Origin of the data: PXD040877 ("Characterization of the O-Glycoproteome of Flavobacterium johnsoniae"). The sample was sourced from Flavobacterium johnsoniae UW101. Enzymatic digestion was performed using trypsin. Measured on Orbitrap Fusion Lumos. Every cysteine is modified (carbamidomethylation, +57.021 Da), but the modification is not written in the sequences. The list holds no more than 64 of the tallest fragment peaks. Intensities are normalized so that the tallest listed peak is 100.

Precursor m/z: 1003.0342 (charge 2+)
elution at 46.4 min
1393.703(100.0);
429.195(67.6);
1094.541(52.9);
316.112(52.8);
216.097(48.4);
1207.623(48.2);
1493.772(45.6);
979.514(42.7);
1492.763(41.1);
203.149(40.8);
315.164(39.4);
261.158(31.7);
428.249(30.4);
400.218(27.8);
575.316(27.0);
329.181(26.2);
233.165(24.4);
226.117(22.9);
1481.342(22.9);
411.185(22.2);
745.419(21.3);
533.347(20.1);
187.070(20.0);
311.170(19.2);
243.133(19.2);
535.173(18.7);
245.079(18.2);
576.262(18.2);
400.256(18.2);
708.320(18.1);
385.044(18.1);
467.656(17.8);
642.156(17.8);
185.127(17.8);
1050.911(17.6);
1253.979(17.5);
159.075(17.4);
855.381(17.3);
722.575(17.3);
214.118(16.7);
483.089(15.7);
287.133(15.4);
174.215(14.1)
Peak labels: 203.149 [y1] | 745.419 [y6] | 979.514 [y8] | 1094.541 [y9] | 1207.623 [y10] | 1393.703 [y11] | 1492.763 [y12] | 185.127 [b2] | 400.218 [b4] | 287.133 [internal ASQ] | 311.170 [internal SQI-H2O] | 315.164 [internal TNV] | 329.181 [internal SQI] | 428.249 [internal SQIV] | 1493.772 [y12 iso1]
Best candidate: LASQIVWLDAYITNVDR(me2), 90%
Molecular formula: C92H145N23O27
Mass error: -7.1 ppm
Intensity explained: 46%
Source protein: HipA-like kinase domain-containing protein (Fjoh_2564, A5FGT1)
Protein positions: 123-139
Observed mass: 2004.054 Da